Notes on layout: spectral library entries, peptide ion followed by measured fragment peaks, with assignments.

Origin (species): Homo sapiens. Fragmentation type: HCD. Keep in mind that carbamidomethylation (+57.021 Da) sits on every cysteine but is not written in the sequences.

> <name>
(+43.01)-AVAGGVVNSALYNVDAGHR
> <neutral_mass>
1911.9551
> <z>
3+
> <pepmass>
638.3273
"Peak m/z","Intensity","assignment"
"186.087","3.1","internal AGG"
"186.124","13.3","a2"
"199.180","3.1",""
"201.123","9.0",""
"214.118","100.0","b2"
"219.149","3.1",""
"228.134","7.0","internal VAG"
"249.124","3.6",""
"257.161","15.9","a3"
"273.119","7.3","internal NSA"
"285.156","38.6","b3"
"285.189","4.2",""
"312.177","3.7","y2"
"313.187","4.3","internal VVN"
"342.178","13.2","b4"
"356.229","7.1",""
"369.198","10.2","y3"
"384.223","3.3",""
"386.205","2.9","internal NSAL"
"399.198","16.3","b5"
"406.205","21.5",""
"425.238","6.9",""
"440.236","30.9","y4"
"498.266","3.9","b6"
"521.227","16.9",""
"522.769","2.7","y9^2"
"553.340","3.3",""
"555.263","27.2","y5"
"568.274","3.5",""
"618.245","3.9",""
"630.304","3.5",""
"635.273","28.6",""
"654.326","13.7","y6"
"658.820","11.1","y12^2"
"659.322","11.7","y12^2 13C"
"708.354","16.0","y13^2"
"765.324","7.6",""
"768.373","48.7","y7"
"781.448","3.6",""
"782.339","57.0",""
"786.398","3.8","y15^2"
"803.429","4.0",""
"806.392","3.4","y16-NH3^2"
"814.913","16.2","y16^2"
"842.422","3.4",""
"850.451","21.1",""
"850.928","13.7",""
"868.486","15.1",""
"881.404","16.2",""
"917.509","2.9",""
"931.435","75.4","y8"
"942.413","3.4",""
"974.523","3.7",""
"1027.512","7.9",""
"1028.495","2.8",""
"1031.538","13.7",""
"1044.519","51.3","y9"
"1104.558","2.7",""
"1115.553","29.2","y10"
"1202.589","32.7","y11"
"1260.595","3.3",""
"1299.615","7.9","y12-NH3"
"1316.631","42.0","y12"
"1415.697","12.4","y13"
Estimated confidence: 0.99

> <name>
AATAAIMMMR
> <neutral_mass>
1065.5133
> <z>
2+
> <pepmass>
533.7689
"Peak m/z","Intensity","assignment"
"115.088","14.1","a2"
"120.082","10.1",""
"127.087","2.4",""
"129.103","3.5",""
"136.077","8.7",""
"143.083","20.1","b2"
"145.098","16.3","internal AT-CO"
"155.083","6.7","internal AT-H2O"
"157.135","3.2","internal AI-CO"
"158.094","2.7","y1-NH3"
"169.099","2.4",""
"171.114","4.2",""
"173.094","21.3","internal AT"
"175.120","18.9","y1"
"183.078","2.4",""
"185.130","3.9","internal AI"
"198.125","6.9",""
"199.110","7.3",""
"200.105","3.1",""
"226.120","40.6","b3-H2O"
"235.110","2.9",""
"239.096","2.3",""
"244.131","30.8","b3"
"254.115","3.2",""
"256.167","2.3","internal AAI"
"263.090","3.5","internal MM"
"269.163","14.6",""
"270.146","2.3",""
"288.206","3.4",""
"289.135","7.5","y2-NH3"
"297.158","19.6","b4-H2O"
"306.162","5.9","y2"
"315.169","10.0","b4"
"323.174","3.2",""
"340.201","4.1",""
"341.185","4.2",""
"357.215","2.5","internal TAAI"
"358.213","2.6","a5"
"368.195","10.4","b5-H2O"
"386.206","7.8","b5"
"410.242","2.4",""
"420.177","5.8","y3-NH3"
"437.203","17.8","y3"
"453.724","7.1","y8-H2O^2"
"474.307","17.8",""
"481.280","4.1","b6-H2O"
"489.247","7.5","y9-H2O^2"
"503.324","2.4",""
"551.216","4.1","y4-NH3"
"568.245","66.8","y4"
"585.340","3.3",""
"587.309","2.6",""
"603.351","10.7",""
"618.347","2.6",""
"681.331","73.0","y5"
"734.390","4.0",""
"747.391","2.4",""
"752.367","100.0","y6"
"823.405","47.5","y7"
"849.410","2.7",""
"865.402","8.6",""
"924.453","27.0","y8"
"934.434","3.8",""
"951.489","5.1",""
Estimated confidence: 0.99